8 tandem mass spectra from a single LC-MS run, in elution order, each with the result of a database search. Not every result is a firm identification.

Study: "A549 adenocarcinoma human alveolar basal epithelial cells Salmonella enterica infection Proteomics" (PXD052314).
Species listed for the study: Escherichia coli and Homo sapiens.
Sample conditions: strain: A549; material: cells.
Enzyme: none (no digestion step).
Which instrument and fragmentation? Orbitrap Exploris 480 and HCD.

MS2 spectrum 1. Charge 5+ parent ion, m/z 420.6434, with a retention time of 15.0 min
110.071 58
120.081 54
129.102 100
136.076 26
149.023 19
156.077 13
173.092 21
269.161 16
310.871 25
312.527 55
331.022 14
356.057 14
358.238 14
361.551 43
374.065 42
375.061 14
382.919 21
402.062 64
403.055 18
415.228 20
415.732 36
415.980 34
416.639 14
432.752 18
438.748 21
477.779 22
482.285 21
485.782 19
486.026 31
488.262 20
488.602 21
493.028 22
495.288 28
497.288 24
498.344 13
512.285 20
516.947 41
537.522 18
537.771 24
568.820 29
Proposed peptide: TRGHRGKAVFLARDKHHL
Confidence in the match: fairly high
Modifications: none | Stretches of unproven order: T1-A8, A12-K15, H17-L18
What each peak is:
mz,ion
110.071,immonium H
120.081,immonium F
136.076,y3³⁺
269.161,y2
432.752,b8²⁺
438.748,y7²⁺
482.285,b9²⁺
495.288,y8²⁺
568.820,y9²⁺

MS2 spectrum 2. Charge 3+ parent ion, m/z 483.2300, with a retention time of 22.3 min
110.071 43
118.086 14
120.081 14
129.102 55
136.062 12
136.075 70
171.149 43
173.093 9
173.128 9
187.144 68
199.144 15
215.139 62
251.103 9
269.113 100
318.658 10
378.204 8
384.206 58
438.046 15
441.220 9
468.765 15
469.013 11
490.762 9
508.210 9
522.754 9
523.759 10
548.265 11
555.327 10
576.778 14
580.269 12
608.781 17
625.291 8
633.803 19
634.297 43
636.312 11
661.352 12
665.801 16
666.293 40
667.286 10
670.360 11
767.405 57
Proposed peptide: DRGGKFHM(ox)VDGNV
Confidence in the match: fairly high
Modifications: oxidation on M8 | Protein: Activator of 90 kDa heat shock protein ATPase homolog 1 (AHSA1, O95433) | Species: Homo sapiens | Stretches of unproven order: D1-V9
What each peak is:
mz,ion
110.071,immonium H
118.086,y1
120.081,immonium F
522.754,b9²⁺
580.269,b10²⁺
608.781,b11²⁺
665.801,b12²⁺

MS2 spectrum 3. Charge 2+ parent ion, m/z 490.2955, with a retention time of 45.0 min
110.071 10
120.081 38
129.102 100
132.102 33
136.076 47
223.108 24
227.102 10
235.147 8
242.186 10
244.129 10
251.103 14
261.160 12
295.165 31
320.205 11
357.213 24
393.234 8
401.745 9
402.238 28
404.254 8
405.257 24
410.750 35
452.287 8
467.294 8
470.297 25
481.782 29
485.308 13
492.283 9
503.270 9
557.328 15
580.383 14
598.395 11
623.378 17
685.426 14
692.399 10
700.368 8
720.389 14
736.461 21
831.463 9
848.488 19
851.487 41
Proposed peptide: unknown

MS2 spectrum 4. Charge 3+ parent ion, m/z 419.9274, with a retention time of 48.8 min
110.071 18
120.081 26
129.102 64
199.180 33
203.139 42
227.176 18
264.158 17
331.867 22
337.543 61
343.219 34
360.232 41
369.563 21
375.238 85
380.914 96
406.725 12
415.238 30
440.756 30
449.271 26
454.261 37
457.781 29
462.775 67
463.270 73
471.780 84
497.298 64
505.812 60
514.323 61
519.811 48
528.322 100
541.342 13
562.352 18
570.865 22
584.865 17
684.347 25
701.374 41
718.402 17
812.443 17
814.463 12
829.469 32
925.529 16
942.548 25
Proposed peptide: KRTWEKLLLA
Confidence in the match: fairly high
Modifications: none | Stretches of unproven order: K1-E5
What each peak is:
mz,ion
199.180,int LL-CO
203.139,y2
227.176,int LL
406.725,b6-NH3²⁺
415.238,b6²⁺
462.775,b7-H2O²⁺
463.270,b7-NH3²⁺
471.780,b7²⁺
519.811,b8-NH3²⁺
528.322,b8²⁺
584.865,b9²⁺
684.347,b5-NH3
701.374,b5
812.443,b6-NH3
829.469,b6
925.529,b7-NH3
942.548,b7

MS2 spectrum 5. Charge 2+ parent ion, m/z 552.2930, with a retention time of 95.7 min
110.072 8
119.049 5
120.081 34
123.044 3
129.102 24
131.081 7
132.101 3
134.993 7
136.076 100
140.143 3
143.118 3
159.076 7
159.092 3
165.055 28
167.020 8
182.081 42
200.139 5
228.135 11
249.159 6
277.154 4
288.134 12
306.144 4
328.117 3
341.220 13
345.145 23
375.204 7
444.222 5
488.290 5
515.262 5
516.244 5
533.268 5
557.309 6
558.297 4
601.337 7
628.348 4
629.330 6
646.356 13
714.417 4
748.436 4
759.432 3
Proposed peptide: ASFINLLYY
Confidence in the match: fairly high
Modifications: none | Protein: Cytosolic purine 5'-nucleotidase (NT5C2, P49902) | Species: Homo sapiens | Stretches of unproven order: A1-S2, I4-N5
What each peak is:
mz,ion
120.081,immonium F
131.081,a2
136.076,immonium Y
159.076,b2
182.081,y1
200.139,int IN-CO
228.135,int IN
249.159,int LY-CO
277.154,int LY
288.134,b3-H2O
306.144,b3
341.220,int INL
345.145,y2
375.204,int FIN
515.262,b5-H2O
516.244,b5-NH3
533.268,b5
628.348,b6-H2O
629.330,b6-NH3
646.356,b6
759.432,b7

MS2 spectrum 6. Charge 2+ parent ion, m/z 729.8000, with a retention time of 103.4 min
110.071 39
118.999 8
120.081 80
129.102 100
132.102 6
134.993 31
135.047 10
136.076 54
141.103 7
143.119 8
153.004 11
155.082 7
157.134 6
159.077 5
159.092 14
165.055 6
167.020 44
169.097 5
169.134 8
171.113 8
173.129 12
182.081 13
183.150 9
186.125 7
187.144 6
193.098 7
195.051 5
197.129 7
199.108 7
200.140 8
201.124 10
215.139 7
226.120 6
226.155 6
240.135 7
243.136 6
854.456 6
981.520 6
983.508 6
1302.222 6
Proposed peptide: none found

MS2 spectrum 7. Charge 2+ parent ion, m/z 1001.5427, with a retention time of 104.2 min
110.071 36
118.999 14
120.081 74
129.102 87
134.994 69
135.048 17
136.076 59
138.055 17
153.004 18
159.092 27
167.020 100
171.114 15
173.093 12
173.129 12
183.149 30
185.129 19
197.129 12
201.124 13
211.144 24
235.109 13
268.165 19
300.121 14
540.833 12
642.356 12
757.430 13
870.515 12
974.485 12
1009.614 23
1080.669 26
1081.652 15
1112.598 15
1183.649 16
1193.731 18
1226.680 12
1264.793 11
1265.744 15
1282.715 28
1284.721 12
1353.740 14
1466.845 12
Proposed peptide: no peptide assigned

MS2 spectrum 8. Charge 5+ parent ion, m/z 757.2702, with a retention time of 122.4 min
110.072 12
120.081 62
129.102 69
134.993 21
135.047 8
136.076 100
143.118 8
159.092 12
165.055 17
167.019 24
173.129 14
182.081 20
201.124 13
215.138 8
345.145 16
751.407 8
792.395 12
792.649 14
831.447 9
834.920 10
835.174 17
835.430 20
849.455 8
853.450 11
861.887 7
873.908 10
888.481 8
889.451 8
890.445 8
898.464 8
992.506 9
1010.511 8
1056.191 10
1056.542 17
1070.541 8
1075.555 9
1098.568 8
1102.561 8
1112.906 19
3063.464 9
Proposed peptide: no peptide assigned